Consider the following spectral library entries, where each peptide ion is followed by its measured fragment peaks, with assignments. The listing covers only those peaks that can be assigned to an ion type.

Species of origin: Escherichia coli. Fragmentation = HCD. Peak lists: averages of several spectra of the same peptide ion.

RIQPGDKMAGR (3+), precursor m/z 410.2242
831.416 [9] [y8]; 795.444 [11] [b7]; 734.367 [11] [y7]; 677.339 [16] [y6]; 667.354 [56] [b6]; 650.331 [11] [b6-NH3]; 562.314 [21] [y5]; 552.327 [16] [b5]
463.750 [8] [b8++]; 454.743 [9] [b8-H2O++]; 434.219 [100] [y4]; 416.213 [16] [y8++]; 404.551 [14] [p-NH3+++]; 404.225 [13] [p-H2O+++]; 398.253 [77] [b3]; 398.203 [11] [int PGDK]
370.257 [14] [a3]; 303.178 [70] [y3]; 281.660 [12] [y5++]; 270.193 [19] [b2]; 270.109 [19] [int PGD]; 242.198 [7] [a2]; 232.141 [11] [y2]; 226.119 [13] [int QP]
199.629 [8] [b3++]; 175.119 [24] [y1]; 158.093 [9] [y1-NH3]; 112.088 [16] [imm. R-NH3]; 104.053 [20] [imm. M]; 101.072 [11] [imm. Q]; 86.097 [23] [imm. L/I]
Certainty: 99%

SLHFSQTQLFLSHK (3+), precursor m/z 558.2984
783.381 [12] [b7-H2O]; 744.441 [22] [y6]; 700.339 [13] [b6]; 682.333 [9] [b6-H2O]; 631.357 [36] [y5]; 572.283 [16] [b5]; 484.288 [23] [y4]; 392.194 [10] [b7-H2O++]
371.204 [38] [y3]; 353.194 [10] [y3-H2O]; 338.182 [59] [b3]; 320.172 [17] [b3-H2O]; 285.135 [22] [int HF]; 284.172 [37] [y2]; 266.161 [18] [y2-H2O]; 257.140 [11] [int HF-CO]
242.150 [10] [int QL]; 225.098 [33] [int SH]; 201.124 [10] [b2]; 197.104 [11] [int SH-CO]; 173.129 [29] [a2]; 147.113 [30] [y1]; 130.086 [20] [y1-NH3]; 129.102 [28] [y1-H2O]
120.081 [73] [imm. F]; 110.071 [100] [imm. H]; 101.071 [32] [imm. Q]
Certainty: 99%

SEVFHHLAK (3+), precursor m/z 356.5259
468.292 [12] [y4]; 303.180 [10] [y5++]; 217.080 [13] [b2]; 201.124 [8] [y2-NH3]; 189.087 [32] [a2]; 147.113 [23] [y1]; 130.087 [21] [y1-NH3]; 129.102 [36] [y1-H2O]
120.081 [100] [imm. F]
Certainty: 99%